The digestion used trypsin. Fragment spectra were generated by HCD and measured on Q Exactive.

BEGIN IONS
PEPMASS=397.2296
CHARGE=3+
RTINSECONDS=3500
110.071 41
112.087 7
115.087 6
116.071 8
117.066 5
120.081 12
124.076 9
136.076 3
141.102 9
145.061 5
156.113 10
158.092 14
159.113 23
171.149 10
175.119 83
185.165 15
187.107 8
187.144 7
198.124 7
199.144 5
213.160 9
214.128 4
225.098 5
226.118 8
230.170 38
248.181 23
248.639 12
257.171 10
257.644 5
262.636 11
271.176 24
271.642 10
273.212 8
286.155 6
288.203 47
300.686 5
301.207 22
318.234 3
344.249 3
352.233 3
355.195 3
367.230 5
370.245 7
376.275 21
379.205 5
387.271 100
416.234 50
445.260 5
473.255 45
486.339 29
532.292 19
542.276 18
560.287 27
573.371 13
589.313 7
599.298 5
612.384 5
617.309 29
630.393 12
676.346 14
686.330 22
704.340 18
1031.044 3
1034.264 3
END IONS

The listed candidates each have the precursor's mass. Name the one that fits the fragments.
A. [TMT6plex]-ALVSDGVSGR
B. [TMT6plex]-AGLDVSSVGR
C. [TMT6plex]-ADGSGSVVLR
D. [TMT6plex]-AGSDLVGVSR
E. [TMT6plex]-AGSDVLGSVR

C: [TMT6plex]-ADGSGSVVLR. In terms of matched b and y ions, the counts are 2 for A, 2 for B, 12 for C, 5 for D and 5 for E.

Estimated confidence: 99%
Annotated peaks:
mz,ion
387.271,y3
175.119,y1
416.234,b2
288.203,y2
473.255,b3
230.170,cleaved tag
617.309,b5
486.339,y4
560.287,b4
271.176,y2-NH3
159.113,SV-CO internal
301.207,b1
686.330,b6-H2O
532.292,a4
542.276,b4-H2O
704.340,b6
185.165,VL-CO internal
158.092,y1-NH3
676.346,a6
573.371,y5
630.393,y6
171.149,VV-CO internal
213.160,VL internal
187.107,SV internal
273.212,a1
589.313,a5
112.087,immonium R-NH3
370.245,y3-NH3
612.384,y6-H2O
145.061,GS internal
117.066,GS-CO internal
599.298,b5-H2O
445.260,a3
199.144,VV internal